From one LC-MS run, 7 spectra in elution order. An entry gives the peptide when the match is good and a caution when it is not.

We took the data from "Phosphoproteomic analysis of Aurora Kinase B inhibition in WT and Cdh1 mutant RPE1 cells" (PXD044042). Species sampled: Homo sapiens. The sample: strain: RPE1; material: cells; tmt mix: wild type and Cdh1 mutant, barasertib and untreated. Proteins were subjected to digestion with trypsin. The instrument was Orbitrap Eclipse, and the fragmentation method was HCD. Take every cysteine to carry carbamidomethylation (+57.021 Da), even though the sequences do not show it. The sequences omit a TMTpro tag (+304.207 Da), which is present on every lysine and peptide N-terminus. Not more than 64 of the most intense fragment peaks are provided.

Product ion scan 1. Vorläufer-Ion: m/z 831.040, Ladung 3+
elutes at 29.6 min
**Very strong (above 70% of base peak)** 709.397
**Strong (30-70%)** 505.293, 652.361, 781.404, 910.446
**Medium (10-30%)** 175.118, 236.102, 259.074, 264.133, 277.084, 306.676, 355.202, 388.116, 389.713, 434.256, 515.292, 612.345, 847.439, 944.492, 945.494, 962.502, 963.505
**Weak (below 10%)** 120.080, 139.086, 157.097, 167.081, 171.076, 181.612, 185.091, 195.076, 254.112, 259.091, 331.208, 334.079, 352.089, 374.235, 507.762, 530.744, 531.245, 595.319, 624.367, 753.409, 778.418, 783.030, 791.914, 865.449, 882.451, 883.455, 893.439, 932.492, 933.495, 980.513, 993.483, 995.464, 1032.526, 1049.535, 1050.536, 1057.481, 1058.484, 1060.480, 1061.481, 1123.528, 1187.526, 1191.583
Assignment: EAFEEM[+15.9949]EGTSPSS[+79.9663]PPPSGVR (0.95)
Protein's organism: Homo sapiens; Precursor neutral mass: 2490.098 Da; Order taken from the database: E7-S10, P11-S13, P16-S17, G18-V19
Ion assignments: [(120.080, "imm F"), (157.097, "int. GV"), (167.081, "int. SP-H2O"), (175.118, "y1"), (185.091, "int. SP"), (259.074, "int. EM[+15.9949]-H2O"), (259.091, "int. EE"), (277.084, "int. EM[+15.9949]"), (306.676, "y6++"), (331.208, "y3"), (334.079, "int. PSS[+79.9663]-H2O"), (352.089, "int. PSS[+79.9663]"), (355.202, "y7++"), (389.713, "y8-H3PO4++"), (434.256, "b1"), (505.293, "b2"), (515.292, "y5"), (530.744, "y10++"), (595.319, "y6-NH3"), (612.345, "y6"), (624.367, "a3"), (652.361, "b3"), (709.397, "y7"), (753.409, "a4"), (778.418, "y8-H3PO4"), (781.404, "b4"), (865.449, "y9-H3PO4"), (882.451, "a5"), (883.455, "a5 isotope"), (910.446, "b5"), (962.502, "y10-H3PO4"), (963.505, "y10-H3PO4 isotope"), (993.483, "b6-CH4SO"), (1049.535, "y11-H3PO4"), (1050.536, "y11-H3PO4 isotope"), (1057.481, "b6"), (1058.484, "b6 isotope"), (1060.480, "y10"), (1061.481, "y10 isotope")]

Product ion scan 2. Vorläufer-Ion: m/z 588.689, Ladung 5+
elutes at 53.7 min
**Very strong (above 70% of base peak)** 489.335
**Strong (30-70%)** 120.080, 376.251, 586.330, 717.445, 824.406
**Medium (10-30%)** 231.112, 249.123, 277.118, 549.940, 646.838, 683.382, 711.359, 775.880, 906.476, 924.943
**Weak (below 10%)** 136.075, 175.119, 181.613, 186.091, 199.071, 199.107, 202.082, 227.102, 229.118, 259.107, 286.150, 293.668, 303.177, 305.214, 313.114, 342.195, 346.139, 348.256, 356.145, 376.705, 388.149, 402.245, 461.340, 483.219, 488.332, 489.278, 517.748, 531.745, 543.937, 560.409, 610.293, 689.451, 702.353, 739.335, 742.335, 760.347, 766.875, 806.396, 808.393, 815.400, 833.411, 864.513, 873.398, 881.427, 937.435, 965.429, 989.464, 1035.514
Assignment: ALVEFESNPEETREPGS[+79.9663]PPSVQR (0.99)
Protein's organism: Homo sapiens; Precursor neutral mass: 2938.409 Da; Order taken from the database: V3-E4, E6-N8, P9-E10, E11-S17
Ion assignments: [(120.080, "imm F"), (175.119, "y1"), (199.107, "int. PE-CO"), (202.082, "int. SN"), (227.102, "int. PE"), (229.118, "int. VE"), (249.123, "int. EF-CO"), (259.107, "int. EF-H2O"), (277.118, "int. EF"), (286.150, "y2-NH3"), (293.668, "y5++"), (303.177, "y2"), (305.214, "tag ion"), (342.195, "y6++"), (348.256, "a1"), (356.145, "int. PEE"), (376.251, "b1"), (376.705, "y7-H3PO4++"), (402.245, "y3"), (461.340, "a2"), (489.278, "y4"), (489.335, "b2"), (560.409, "a3"), (586.330, "y5"), (646.838, "y12-H3PO4++"), (683.382, "y6"), (689.451, "a4"), (711.359, "y13-H3PO4++"), (717.445, "b4"), (742.335, "int. PEETRE"), (760.347, "y13++"), (775.880, "y14-H3PO4++"), (824.406, "y15-H3PO4++"), (864.513, "b5"), (873.398, "y15++"), (881.427, "y16-H3PO4++"), (906.476, "y9-H3PO4"), (924.943, "y17-H3PO4++"), (989.464, "y18-H3PO4++"), (1035.514, "y10-H3PO4")]

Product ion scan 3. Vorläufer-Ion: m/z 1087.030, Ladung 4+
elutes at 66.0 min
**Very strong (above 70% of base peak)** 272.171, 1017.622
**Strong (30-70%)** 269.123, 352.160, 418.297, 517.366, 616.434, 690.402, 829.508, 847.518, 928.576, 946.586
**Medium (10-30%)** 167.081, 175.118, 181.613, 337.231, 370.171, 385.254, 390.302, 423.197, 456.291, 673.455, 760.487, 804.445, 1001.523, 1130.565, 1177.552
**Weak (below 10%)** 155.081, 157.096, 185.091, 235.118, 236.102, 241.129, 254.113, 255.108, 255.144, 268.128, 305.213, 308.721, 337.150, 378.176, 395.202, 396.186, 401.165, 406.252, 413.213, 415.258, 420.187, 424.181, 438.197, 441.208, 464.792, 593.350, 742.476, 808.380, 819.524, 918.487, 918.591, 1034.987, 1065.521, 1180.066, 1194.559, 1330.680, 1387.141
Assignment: IVVGSSVAPGNTAPS[+79.9663]PSSPTSPTSDATTSLEM[+15.9949]NNPHAIPR (0.20); or IVVGSSVAPGNTAPSPSS[+79.9663]PTSPTSDATTSLEM[+15.9949]NNPHAIPR (0.20); or IVVGSSVAPGNTAPSPSSPTS[+79.9663]PTSDATTSLEM[+15.9949]NNPHAIPR (0.15); or IVVGSSVAPGNTAPSPSSPTSPTS[+79.9663]DATTSLEM[+15.9949]NNPHAIPR (0.05)
Precursor neutral mass: 4344.091 Da
Ion assignments under the best match: [(155.081, "int. PG"), (157.096, "int. VG"), (167.081, "int. PS-H2O"), (175.118, "y1"), (185.091, "int. PS"), (235.118, "int. PH"), (255.144, "y2-NH3"), (269.123, "int. PGN"), (272.171, "y2"), (305.213, "tag ion"), (370.171, "int. PGNT"), (385.254, "y3"), (390.302, "a1"), (401.165, "int. PTSD"), (418.297, "b1"), (441.208, "int. PGNTA"), (456.291, "y4"), (517.366, "b2"), (593.350, "y5"), (616.434, "b3"), (673.455, "b4"), (690.402, "y6"), (742.476, "b5-H2O"), (760.487, "b5"), (804.445, "y7"), (819.524, "a6"), (829.508, "b6-H2O"), (847.518, "b6"), (918.487, "y8"), (918.591, "a7"), (928.576, "b7-H2O"), (946.586, "b7"), (1001.523, "y9-CH4SO"), (1017.622, "b8"), (1065.521, "y9"), (1130.565, "y10-CH4SO"), (1194.559, "y10"), (1330.680, "y12-CH4SO")]

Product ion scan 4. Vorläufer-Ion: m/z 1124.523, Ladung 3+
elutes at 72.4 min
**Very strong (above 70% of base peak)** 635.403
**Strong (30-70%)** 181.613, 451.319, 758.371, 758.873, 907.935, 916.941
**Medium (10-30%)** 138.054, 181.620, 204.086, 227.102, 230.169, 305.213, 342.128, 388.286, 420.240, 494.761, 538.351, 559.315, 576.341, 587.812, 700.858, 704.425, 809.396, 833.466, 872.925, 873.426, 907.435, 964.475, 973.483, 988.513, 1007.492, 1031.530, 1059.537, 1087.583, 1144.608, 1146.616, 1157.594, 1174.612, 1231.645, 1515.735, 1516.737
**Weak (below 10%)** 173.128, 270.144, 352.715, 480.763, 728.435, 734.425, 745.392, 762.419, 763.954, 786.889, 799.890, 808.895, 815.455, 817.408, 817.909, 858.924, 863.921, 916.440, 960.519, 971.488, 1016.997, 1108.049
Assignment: DRWPEVSPEDTQSLS[+79.9663]LSEES[+79.9663]PSK (0.60); or DRWPEVSPEDTQS[+79.9663]LSLSEES[+79.9663]PSK (0.25); or DRWPEVSPEDTQSLSLS[+79.9663]EES[+79.9663]PSK (0.05); or DRWPEVSPEDT[+79.9663]QSLSLSEES[+79.9663]PSK (0.05)
Protein's organism: Homo sapiens; Precursor neutral mass: 3370.547 Da
Ion assignments under the best match: [(227.102, "int. PE"), (305.213, "tag ion"), (342.128, "int. PED"), (352.715, "y4-H3PO4++"), (420.240, "b1"), (451.319, "y1"), (494.761, "b5++"), (538.351, "y2"), (559.315, "b2-NH3"), (576.341, "b2"), (587.812, "b7++"), (635.403, "y3"), (700.858, "b9++"), (704.425, "y4-H3PO4"), (734.425, "a3"), (745.392, "b3-NH3"), (758.371, "b10++"), (758.873, "b10++ isotope"), (762.419, "b3"), (799.890, "b11-H2O++"), (808.895, "b11++"), (809.396, "b11++ isotope"), (833.466, "y5-H3PO4"), (863.921, "b12-H2O++"), (872.925, "b12++"), (873.426, "b12++ isotope"), (907.435, "b13-H2O++"), (907.935, "b13-NH3++"), (916.440, "b13++"), (960.519, "a5"), (964.475, "b14-NH3++"), (971.488, "b5-NH3"), (988.513, "b5"), (1007.492, "b15-H3PO4++"), (1087.583, "b6"), (1146.616, "a7"), (1157.594, "b7-NH3"), (1174.612, "b7"), (1515.735, "b10"), (1516.737, "b10 isotope")]

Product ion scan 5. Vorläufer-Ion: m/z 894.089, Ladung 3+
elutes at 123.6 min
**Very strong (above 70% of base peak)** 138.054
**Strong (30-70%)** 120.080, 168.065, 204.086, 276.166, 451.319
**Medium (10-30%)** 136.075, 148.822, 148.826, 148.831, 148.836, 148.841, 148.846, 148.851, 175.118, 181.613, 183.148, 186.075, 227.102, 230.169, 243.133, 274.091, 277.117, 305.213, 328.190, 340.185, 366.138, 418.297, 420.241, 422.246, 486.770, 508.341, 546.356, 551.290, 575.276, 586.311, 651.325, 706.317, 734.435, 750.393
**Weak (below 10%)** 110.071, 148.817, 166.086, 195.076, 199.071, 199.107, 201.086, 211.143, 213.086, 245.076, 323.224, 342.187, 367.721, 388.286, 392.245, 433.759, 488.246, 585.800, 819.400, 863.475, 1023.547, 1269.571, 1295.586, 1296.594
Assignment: LQLS[+79.9663]DEESVFEEALMSPDTR (0.90)
Protein's organism: Homo sapiens; Precursor neutral mass: 2679.245 Da; Order taken from the database: L3-V9, F10-A13, P17-D18
Ion assignments: [(120.080, "imm F"), (175.118, "y1"), (276.166, "y2"), (305.213, "tag ion"), (418.297, "b1"), (488.246, "y4"), (546.356, "b2"), (575.276, "y5"), (706.317, "y6"), (819.400, "y7"), (1295.586, "y11"), (1296.594, "y11 isotope")]

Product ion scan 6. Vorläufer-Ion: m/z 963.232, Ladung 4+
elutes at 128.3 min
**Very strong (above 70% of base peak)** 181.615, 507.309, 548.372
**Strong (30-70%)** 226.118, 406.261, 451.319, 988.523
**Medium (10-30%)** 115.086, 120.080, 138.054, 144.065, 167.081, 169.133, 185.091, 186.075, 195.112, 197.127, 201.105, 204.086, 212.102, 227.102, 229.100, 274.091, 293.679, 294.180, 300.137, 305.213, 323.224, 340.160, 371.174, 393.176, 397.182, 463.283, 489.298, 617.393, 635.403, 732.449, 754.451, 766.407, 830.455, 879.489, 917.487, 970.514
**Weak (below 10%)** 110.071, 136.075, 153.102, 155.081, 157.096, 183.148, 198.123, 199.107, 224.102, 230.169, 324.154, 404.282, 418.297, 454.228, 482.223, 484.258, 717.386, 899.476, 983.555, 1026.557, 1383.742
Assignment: TTPPESAPQNGPSPMAALMSVADTLGTAHS[+79.9663]PK (0.55); or TTPPESAPQNGPSPMAALMSVADTLGT[+79.9663]AHSPK (0.15); or TTPPESAPQNGPS[+79.9663]PMAALMSVADTLGTAHSPK (0.10)
Protein's organism: Homo sapiens; Precursor neutral mass: 3848.899 Da
Ion assignments under the best match: [(110.071, "imm H"), (300.137, "int. PMA"), (305.213, "tag ion"), (324.154, "int. PPE"), (340.160, "int. PQN"), (371.174, "int. PMAA"), (397.182, "int. PQNG"), (406.261, "b1"), (451.319, "y1"), (482.223, "int. PPESA"), (484.258, "int. PMAAL"), (489.298, "b2-H2O"), (507.309, "b2"), (548.372, "y2"), (617.393, "y3-H3PO4"), (754.451, "y4-H3PO4"), (830.455, "b5"), (899.476, "b6-H2O"), (917.487, "b6"), (970.514, "b7-H2O"), (983.555, "y7-H3PO4"), (988.523, "b7"), (1383.742, "y11-H3PO4")]

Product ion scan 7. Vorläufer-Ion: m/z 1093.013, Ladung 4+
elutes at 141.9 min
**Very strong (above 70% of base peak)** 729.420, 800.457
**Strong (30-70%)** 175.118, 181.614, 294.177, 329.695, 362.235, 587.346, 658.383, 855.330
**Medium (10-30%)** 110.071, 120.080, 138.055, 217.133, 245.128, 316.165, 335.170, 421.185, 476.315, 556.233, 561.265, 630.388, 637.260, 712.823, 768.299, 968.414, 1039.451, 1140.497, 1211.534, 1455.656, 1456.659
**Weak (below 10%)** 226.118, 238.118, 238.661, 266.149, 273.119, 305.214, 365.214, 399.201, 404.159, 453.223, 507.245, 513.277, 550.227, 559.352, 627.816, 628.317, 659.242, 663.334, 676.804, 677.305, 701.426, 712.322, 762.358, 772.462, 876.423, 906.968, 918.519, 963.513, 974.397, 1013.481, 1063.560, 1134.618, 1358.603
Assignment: GPQAAAPPAS[+79.9663]PEPFAHIQAVFAGSDDPFATALSMSEMDR (0.99)
Protein's organism: Homo sapiens; Precursor neutral mass: 4368.023 Da; Order taken from the database: P2-Q3, P7-D26, M37-D38
Ion assignments: [(110.071, "imm H"), (120.080, "imm F"), (175.118, "y1"), (217.133, "int. PF-CO"), (226.118, "int. PQ"), (245.128, "int. PF"), (266.149, "int. APP"), (273.119, "y2-NH3"), (305.214, "tag ion"), (316.165, "int. PFA"), (362.235, "b1"), (404.159, "y3-NH3"), (421.185, "y3"), (453.223, "int. PFAH"), (550.227, "y4"), (559.352, "a3"), (587.346, "b3"), (630.388, "a4"), (637.260, "y5"), (658.383, "b4"), (659.242, "int. PPAS[+79.9663]PE"), (701.426, "a5"), (729.420, "b5"), (768.299, "y6"), (772.462, "a6"), (800.457, "b6"), (855.330, "y7"), (906.968, "b16-H3PO4++"), (963.513, "b17-H3PO4++"), (968.414, "y8"), (1039.451, "y9"), (1134.618, "b10-H3PO4"), (1140.497, "y10"), (1211.534, "y11"), (1358.603, "y12"), (1455.656, "y13"), (1456.659, "y13 isotope")]